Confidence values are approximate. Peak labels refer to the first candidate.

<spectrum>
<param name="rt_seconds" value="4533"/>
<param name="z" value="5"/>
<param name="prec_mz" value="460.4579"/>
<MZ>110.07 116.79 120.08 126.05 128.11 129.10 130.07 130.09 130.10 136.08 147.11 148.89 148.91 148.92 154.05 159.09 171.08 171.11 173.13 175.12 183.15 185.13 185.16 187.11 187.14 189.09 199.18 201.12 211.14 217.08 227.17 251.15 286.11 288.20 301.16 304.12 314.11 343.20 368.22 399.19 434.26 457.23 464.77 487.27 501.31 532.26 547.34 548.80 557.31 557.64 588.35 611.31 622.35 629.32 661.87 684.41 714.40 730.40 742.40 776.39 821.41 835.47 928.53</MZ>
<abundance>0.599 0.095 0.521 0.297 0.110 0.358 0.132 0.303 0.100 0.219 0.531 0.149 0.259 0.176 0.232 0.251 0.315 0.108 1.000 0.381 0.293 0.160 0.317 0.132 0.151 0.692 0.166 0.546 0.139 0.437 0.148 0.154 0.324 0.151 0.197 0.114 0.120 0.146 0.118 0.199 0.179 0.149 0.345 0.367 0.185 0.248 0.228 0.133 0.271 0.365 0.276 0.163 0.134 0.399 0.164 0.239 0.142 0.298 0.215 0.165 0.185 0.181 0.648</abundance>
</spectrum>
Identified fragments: 147.11 -> y(1) +K, 434.26 -> y(4) +STV, 547.34 -> y(5) +L, 684.41 -> y(6) +H, 928.53 -> y(8) +PF, 464.77 -> y(8)(2+), 661.87 -> y(12)(2+), 730.40 -> y(13)(2+) +H, 487.27 -> y(13)(3+), 835.47 -> y(15)(2+) +PI, 557.31 -> y(15)(3+), 217.08 -> b(2) +SE, 304.12 -> b(3) +S, 622.35 -> b(17)(3+), 129.10 -> y(1)-H2O, 130.09 -> y(1)-NH3, 286.11 -> b(3)-H2O, 399.19 -> b(4)-H2O, 189.09 -> a(2), 173.13 -> int. SL-CO, 183.15 -> int. PI-CO, 199.18 -> int. LL-CO, 201.12 -> int. SL, 211.14 -> int. PI, 227.17 -> int. LL, 251.15 -> int. IH, 629.32 -> int. PIHGSH, 110.07 -> imm. H, 120.08 -> imm. F, 557.64 -> y(15)(3+) 13C
Sequences that fit:
1. SESLLVPIHGSHLPFHLSTVK | confident, 99%
Modifications: none; Chemical formula: C106H168N28O29; Calculated monoisotopic mass: 2297.2532 Da; Precursor error: -0.0 ppm; Share of listed intensity explained: 63%; Protein match: FACT complex subunit (FACT140, A0A125YHC4); Taxon: Toxoplasma gondii; Precursor neutral mass: 2297.253 Da; Residues the ladder does not order: S1-E2, L4-V6, P7-I8, G10-L13, P14-F15, S18-V20

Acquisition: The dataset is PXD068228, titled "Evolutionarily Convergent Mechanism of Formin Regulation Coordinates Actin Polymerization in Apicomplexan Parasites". This sample is of Toxoplasma gondii ME49 origin. The sample: strain: ME49; extract: in-gel tryptic digest. Peptides were produced with trypsin as the protease. Spectrometer: Orbitrap Eclipse.